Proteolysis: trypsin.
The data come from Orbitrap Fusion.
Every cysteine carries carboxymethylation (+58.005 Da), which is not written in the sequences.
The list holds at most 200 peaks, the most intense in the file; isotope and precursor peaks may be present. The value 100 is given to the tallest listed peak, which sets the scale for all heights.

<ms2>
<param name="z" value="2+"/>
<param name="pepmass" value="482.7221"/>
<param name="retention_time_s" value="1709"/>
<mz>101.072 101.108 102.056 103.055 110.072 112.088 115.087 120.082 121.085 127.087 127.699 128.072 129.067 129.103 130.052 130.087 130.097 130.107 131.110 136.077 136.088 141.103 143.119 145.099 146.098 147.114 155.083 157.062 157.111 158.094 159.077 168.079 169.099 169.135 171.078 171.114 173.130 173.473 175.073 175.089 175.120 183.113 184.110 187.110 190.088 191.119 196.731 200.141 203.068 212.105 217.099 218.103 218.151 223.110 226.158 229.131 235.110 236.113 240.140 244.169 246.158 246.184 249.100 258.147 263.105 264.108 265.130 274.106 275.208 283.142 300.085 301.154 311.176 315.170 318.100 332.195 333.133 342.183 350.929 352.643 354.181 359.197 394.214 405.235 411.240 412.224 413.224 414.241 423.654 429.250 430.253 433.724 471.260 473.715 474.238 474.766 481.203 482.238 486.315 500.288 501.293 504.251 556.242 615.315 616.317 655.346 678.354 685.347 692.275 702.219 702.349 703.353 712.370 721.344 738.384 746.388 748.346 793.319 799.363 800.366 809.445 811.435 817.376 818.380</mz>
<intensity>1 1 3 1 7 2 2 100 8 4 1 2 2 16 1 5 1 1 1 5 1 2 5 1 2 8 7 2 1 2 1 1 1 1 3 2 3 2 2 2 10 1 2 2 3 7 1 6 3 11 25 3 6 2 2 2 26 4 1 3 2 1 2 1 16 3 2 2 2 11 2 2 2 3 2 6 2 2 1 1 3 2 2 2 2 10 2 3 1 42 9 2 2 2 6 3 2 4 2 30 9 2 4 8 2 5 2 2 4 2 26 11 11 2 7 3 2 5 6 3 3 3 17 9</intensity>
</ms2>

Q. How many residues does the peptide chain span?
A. 9 amino acid residues.

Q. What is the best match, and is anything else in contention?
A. FDSDAPNAK
Confidence in the match: almost certain, 99%

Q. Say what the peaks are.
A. 101.11 immonium K; 120.08 immonium F; 121.09 immonium F+i; 129.10 y1-H2O; 130.09 y1-NH3; 141.10 internal AP-CO; 147.11 y1; 169.10 internal AP; 175.07 internal DS-CO; 184.11 internal PN-CO; 200.14 y2-H2O; 203.07 internal DS; 212.11 internal PN; 218.15 y2; 235.11 a2; 236.11 a2+i; 263.11 b2; 264.11 b2+i; 274.11 internal SDA; 283.14 internal APN; 315.17 y3-NH3; 332.20 y3; 354.18 internal APNA; 411.24 y4-H2O; 412.22 y4-NH3; 413.22 y4-NH3+i; 429.25 y4; 430.25 y4+i; 500.29 y5; 501.29 y5+i; 615.32 y6; 616.32 y6+i; 702.35 y7; 703.35 y7+i; 799.36 y8-H2O; 800.37 y8-H2O+i; 817.38 y8; 818.38 y8+i

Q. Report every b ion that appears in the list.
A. b2.

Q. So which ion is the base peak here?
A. The signal at m/z 120.082 is annotated immonium F: the immonium ion of phenylalanine.

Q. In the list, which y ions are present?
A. y1, y2, y3, y4, y5, y6, y7 and y8.

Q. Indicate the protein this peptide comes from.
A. Ig-like domain-containing protein (A0A4X1TSD2), residues 61 to 69 (shared; other genes: 34).